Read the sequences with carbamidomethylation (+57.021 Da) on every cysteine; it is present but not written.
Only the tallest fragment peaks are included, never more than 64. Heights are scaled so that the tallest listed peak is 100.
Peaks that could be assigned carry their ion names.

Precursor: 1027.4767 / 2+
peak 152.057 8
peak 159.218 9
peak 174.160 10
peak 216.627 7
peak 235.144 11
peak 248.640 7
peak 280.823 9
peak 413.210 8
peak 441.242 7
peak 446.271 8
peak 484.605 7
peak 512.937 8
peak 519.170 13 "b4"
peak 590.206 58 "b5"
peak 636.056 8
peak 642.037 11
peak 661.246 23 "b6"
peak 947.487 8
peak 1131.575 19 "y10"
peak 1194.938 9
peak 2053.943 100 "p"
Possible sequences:
1) [-17.0265]-QEYDAAYVAQQTAAREEK, 60%
Precursor neutral mass: 2052.939 Da

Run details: Species: Caenorhabditis elegans. The sample: material: whole worm lysate, RNA bait pulldown; time: gravid adult; medium: NGM plates with E. coli HB101. The digestion used trypsin. Data acquired on Q Exactive. Charge deconvolution was applied to those fragments whose charge was readable.